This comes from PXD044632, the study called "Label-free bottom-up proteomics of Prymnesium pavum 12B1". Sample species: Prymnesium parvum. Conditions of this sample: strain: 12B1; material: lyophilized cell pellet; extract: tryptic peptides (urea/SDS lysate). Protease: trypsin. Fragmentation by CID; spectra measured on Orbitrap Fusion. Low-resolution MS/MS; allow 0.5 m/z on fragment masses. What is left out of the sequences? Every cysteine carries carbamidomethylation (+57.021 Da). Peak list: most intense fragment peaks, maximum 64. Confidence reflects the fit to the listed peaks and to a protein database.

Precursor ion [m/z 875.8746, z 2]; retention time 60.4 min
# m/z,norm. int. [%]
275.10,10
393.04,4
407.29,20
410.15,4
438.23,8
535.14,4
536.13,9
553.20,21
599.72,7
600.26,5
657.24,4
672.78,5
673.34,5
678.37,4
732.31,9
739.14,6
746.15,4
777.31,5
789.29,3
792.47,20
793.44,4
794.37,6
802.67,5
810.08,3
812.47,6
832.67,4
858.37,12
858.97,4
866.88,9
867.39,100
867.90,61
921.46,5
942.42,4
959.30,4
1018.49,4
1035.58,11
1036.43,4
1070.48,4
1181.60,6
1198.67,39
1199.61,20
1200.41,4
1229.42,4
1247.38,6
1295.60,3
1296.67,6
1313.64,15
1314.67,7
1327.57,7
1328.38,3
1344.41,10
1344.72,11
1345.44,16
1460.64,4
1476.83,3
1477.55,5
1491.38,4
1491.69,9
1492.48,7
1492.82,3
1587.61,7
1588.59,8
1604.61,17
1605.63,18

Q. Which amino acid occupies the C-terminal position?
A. Lysine (K).

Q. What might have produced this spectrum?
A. CNYDYNENRDFLK (firm)

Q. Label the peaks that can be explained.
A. b2 at 275.10; y3 at 407.29; a3 at 410.15; b3 at 438.23; b4-H2O at 535.14; b4-NH3 at 536.13; b4 at 553.20; y10++ at 657.24; y5 at 678.37; y6 at 792.47; y6 M+1 at 793.44; precursor-H2O++ at 866.88; y7 at 921.46; b7-NH3 at 942.42; b7 at 959.30; y8-NH3 at 1018.49; y8 at 1035.58; y8 M+1 at 1036.43; y9-NH3 at 1181.60; y9 at 1198.67; y9 M+1 at 1199.61; b9 at 1229.42; y10-H2O at 1295.60; y10-NH3 at 1296.67; y10 at 1313.64; y10 M+1 at 1314.67; b10-NH3 at 1327.57; b10-NH3 M+1 at 1328.38; b10 at 1344.72; y11 at 1476.83; b11 at 1491.69; b12-NH3 at 1587.61; b12-NH3 M+1 at 1588.59; b12 at 1604.61; b12 M+1 at 1605.63

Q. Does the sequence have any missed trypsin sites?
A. 1 in total, after R9.

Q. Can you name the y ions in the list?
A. y3, y5, y6, y7, y8, y9, y10 and y11.

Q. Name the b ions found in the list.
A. b2, b3, b4, b7, b9, b10, b11 and b12.

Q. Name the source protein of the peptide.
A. Uncharacterized protein (AB1Y20_008974, A0AB34K2I1), residues 53 to 65.